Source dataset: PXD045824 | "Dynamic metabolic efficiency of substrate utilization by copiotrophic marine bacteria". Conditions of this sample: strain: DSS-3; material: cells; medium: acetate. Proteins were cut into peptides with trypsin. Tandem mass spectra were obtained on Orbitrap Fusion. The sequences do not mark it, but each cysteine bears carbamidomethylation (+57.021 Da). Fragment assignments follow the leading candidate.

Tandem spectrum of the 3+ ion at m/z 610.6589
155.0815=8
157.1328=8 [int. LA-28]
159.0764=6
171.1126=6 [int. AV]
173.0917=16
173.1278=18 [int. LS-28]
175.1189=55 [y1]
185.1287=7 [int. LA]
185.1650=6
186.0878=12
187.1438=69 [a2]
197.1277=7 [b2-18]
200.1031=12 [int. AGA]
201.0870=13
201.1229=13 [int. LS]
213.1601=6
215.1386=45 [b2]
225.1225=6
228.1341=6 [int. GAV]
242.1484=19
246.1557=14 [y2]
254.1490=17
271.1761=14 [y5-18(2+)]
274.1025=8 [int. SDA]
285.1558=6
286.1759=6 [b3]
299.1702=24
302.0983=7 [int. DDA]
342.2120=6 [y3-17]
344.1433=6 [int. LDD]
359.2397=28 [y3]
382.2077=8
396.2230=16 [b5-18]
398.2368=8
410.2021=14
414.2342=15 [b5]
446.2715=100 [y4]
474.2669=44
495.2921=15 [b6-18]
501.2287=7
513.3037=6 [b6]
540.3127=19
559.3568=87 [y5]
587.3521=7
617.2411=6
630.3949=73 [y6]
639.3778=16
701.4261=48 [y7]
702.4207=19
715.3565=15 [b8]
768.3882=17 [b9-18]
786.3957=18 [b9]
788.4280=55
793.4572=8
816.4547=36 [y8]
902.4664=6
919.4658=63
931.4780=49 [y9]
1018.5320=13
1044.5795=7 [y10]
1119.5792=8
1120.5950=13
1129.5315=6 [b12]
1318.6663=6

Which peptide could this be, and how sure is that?
TLAGAVSDALDDAALSLAR (high)
Likely co-fragmented peptide: LQGGALVATVMSNLGLER, charge 3, m/z 610.34; its peaks: 242.1484 b2; 299.1702 b3; 474.2669 y4; 540.3127 b6; 587.3521 y5; 639.3778 b7; 788.4280 y7; 919.4658 y8; 1018.5320 y9; 1119.5792 y10